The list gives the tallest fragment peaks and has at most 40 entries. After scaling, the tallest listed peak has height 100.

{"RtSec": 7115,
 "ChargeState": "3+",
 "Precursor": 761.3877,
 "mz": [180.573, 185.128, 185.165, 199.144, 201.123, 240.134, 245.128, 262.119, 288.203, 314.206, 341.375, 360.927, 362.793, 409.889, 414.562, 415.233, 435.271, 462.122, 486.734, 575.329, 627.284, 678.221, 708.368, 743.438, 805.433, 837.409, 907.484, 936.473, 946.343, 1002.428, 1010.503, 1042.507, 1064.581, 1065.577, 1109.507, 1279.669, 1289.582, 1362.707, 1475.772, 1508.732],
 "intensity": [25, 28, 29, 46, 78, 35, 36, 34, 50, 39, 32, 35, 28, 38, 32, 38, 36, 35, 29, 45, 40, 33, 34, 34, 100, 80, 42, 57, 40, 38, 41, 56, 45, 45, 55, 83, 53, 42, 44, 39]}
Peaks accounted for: 435.271 -> y3 +IFR, 708.368 -> y6 +TGD, 837.409 -> y7 +E, 936.473 -> y8 +V, 1064.581 -> y9 +K, 1279.669 -> y11 +SQ, 1042.507 -> y19 2+, 199.144 -> b2 +VV, 1362.707 -> y12-CH4SO, 1010.503 -> y19-CH4SO 2+, 1065.577 -> y9 M+1
Best candidate: VVDADGSVLM[+15.9949]SQKVETGDIFR, fairly high, 90%
Chemical formula: C97H160N26O35S | Calculated mass: 2281.1260 Da | Precursor mass error: +6.7 ppm | Matched intensity: 32% | Neutral mass: 2281.141 Da | Stretches of unproven order: D3-M10, S11-Q12, T16-D18, I19-R21

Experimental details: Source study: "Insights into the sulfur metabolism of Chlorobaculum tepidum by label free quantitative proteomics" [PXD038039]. Taxon: Chlorobaculum tepidum TLS. The sample: material: whole cell lysate; time: 40 hours post incubation. Proteolytic enzyme: trypsin. Fragmented using HCD.